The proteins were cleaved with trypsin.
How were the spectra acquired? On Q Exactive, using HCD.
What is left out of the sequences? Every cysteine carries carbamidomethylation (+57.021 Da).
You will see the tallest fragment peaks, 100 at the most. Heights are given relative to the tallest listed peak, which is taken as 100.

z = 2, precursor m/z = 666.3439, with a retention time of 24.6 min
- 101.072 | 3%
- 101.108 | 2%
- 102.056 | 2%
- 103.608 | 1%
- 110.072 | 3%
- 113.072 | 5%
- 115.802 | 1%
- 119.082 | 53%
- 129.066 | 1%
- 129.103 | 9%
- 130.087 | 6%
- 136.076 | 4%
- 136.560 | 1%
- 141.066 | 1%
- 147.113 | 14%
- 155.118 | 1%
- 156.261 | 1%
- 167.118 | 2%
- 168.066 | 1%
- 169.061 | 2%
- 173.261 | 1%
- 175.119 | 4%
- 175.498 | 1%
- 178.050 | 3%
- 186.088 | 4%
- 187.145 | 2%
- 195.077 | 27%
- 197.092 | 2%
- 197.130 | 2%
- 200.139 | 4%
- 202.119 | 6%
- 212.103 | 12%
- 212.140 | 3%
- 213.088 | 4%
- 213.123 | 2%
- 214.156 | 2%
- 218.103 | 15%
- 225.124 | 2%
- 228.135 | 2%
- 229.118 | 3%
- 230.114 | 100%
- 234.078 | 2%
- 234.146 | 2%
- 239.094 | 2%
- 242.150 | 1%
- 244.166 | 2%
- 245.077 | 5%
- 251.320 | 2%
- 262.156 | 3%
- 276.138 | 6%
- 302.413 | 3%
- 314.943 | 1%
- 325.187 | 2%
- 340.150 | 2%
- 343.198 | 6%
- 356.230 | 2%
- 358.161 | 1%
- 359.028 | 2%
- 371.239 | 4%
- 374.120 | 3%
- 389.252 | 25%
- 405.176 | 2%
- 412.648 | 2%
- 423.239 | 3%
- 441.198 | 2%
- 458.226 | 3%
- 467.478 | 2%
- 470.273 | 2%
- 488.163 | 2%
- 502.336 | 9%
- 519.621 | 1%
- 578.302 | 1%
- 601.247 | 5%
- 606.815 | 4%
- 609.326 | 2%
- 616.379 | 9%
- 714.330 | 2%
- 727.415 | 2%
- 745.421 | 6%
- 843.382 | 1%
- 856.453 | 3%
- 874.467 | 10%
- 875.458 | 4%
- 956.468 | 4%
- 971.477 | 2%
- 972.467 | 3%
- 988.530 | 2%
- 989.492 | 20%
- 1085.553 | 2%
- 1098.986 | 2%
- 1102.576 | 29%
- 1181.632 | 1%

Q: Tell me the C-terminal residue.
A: The residue is lysine (K).

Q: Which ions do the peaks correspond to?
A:
147.113 → y1
389.252 → y2
502.336 → y3
616.379 → y4
745.421 → y5
874.467 → y6
989.492 → y7
1102.576 → y8
230.114 → b2
343.198 → b3
458.226 → b4
129.103 → y1-H2O
130.087 → y1-NH3
371.239 → y2-H2O
727.415 → y5-H2O
856.453 → y6-H2O
971.477 → y7-H2O
972.467 → y7-NH3
1085.553 → y8-NH3
606.815 → y9-H2O++
212.103 → b2-H2O
213.088 → b2-NH3
325.187 → b3-H2O
441.198 → b4-NH3
202.119 → a2
200.139 → internal NL-CO
214.156 → internal QL-CO
228.135 → internal NL
229.118 → internal LD
242.150 → internal QL
245.077 → internal DE
340.150 → internal LDE-H2O
356.230 → internal LK[+114.0429]
358.161 → internal LDE
374.120 → internal DEE
470.273 → internal NLK[+114.0429]
488.163 → internal DEEN
101.072 → Imm-Q
101.108 → Imm-K
102.056 → Imm-E

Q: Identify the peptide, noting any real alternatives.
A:
* TQLDEENLK[+114.0429]K (0.99)

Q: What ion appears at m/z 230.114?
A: m/z 230.114 = b2; the first 2 residues (TQ), charge 1+.

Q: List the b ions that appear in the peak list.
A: b2, b3 and b4.

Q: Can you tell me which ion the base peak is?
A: m/z 230.114 = b2; the first 2 residues (TQ), charge 1+.

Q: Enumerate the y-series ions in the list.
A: y1, y2, y3, y4, y5, y6, y7 and y8.